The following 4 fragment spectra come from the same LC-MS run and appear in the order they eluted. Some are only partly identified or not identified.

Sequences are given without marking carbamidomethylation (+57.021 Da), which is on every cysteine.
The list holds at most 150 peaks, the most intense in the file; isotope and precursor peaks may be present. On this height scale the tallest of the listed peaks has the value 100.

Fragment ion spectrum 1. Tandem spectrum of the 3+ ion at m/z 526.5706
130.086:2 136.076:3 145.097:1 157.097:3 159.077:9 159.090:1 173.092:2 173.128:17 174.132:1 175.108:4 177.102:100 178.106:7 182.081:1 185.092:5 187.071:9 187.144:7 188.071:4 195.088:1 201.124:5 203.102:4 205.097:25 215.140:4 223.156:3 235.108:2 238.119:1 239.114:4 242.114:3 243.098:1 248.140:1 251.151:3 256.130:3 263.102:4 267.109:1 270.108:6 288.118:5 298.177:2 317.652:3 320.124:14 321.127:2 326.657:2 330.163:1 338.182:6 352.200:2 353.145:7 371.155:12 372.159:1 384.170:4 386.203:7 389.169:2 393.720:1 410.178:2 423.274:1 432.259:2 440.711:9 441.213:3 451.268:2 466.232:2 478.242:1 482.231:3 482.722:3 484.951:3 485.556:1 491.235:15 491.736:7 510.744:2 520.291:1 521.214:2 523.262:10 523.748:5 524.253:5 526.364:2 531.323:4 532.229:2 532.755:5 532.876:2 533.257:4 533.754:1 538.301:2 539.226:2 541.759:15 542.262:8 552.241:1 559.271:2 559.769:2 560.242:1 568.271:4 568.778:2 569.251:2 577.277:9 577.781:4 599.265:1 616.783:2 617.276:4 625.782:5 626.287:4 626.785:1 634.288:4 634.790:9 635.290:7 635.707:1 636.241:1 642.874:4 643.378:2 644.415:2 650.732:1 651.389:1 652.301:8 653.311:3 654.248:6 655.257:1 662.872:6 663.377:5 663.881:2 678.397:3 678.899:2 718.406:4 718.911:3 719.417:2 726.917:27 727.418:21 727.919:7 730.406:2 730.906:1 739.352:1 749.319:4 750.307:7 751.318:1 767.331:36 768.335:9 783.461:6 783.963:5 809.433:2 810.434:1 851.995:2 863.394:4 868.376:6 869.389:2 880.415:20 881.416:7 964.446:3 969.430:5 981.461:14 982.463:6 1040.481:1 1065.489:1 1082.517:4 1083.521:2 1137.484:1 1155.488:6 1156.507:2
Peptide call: unidentified

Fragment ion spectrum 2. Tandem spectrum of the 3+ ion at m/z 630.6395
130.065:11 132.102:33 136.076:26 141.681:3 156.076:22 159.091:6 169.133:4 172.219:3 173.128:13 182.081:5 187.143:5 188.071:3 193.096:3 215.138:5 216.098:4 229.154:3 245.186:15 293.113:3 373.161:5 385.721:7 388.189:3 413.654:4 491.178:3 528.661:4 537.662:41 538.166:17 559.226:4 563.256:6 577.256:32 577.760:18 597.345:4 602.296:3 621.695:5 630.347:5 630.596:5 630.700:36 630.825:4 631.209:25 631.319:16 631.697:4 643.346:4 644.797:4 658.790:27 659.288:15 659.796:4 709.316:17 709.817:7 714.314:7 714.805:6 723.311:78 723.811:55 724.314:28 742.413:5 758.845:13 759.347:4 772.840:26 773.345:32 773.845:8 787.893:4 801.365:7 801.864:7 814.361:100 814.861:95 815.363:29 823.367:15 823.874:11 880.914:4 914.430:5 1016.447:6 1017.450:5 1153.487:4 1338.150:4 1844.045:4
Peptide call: SIRCPESGEHYEVTLL
Assignment confidence: 90%
Mass error: -1.2 ppm
Matched intensity: 64%
Cleavages seen: 7 of 15
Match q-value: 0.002
Stretches of unproven order: S1-E9
Ions assigned: y1 132.10, imm. Y 136.08, a2 173.13, int(TL-28) 187.14, int(TL) 215.14, y2 245.19, int(YE) 293.11, b10^2 577.26, b10^2+i 577.76, b11^2 658.79, b11^2+i 659.29, b12^2 723.31, b12^2+i 723.81, b12^2+2i 724.31, b13^2 772.84, b13^2+i 773.35, b13^2+2i 773.85, b14-18^2 814.36, b14-18^2+i 814.86, b14-18^2+2i 815.36, b14^2 823.37, b14^2+i 823.87, b9 1016.45, b9+i 1017.45

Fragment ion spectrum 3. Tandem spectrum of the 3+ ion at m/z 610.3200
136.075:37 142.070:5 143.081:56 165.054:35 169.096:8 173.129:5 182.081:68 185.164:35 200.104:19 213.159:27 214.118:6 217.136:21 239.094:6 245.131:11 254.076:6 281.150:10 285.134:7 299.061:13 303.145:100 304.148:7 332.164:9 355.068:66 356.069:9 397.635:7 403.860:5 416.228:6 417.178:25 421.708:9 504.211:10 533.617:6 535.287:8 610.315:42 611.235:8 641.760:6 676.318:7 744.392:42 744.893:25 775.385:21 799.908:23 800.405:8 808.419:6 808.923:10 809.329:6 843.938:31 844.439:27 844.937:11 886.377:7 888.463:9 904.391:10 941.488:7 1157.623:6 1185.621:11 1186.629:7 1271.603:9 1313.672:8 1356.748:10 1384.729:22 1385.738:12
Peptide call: AAAQENTRVIVEMIHF
Assignment confidence: 99%
Mass error: +4.4 ppm
Matched intensity: 45%
Cleavages seen: 9 of 15
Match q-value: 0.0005
Stretches of unproven order: E5-R8, E12-M13, H15-F16
Ions assigned: b2 143.08, b3 214.12, y2-18 285.13, y2 303.15, y2+i 304.15, y3 416.23, b8^2 421.71, p^3 610.32, y5 676.32, y12^2 744.39, y12^2+i 744.89, y6 775.39, y13-17^2 799.91, y13-17^2+i 800.41, y13^2 808.42, y13^2+i 808.92, y14^2 843.94, y14^2+i 844.44, y14^2+2i 844.94, y7 888.46, b9 941.49

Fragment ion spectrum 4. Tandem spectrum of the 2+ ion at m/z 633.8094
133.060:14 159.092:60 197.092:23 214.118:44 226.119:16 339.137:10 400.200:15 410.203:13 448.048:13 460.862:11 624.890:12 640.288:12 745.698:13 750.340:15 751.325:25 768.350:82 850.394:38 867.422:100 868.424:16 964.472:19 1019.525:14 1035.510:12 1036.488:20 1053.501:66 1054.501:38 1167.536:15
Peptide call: VGGWNEGEKKY
Assignment confidence: 75%
Ions assigned: imm. W 159.09, b3 214.12, b4 400.20, y7-17 850.39, y7 867.42, y7+i 868.42, y8-17 1036.49, y8 1053.50, y8+i 1054.50, y10 1167.54

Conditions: The proteins underwent chymotrypsin digestion. How were the spectra acquired? On Q Exactive, using HCD.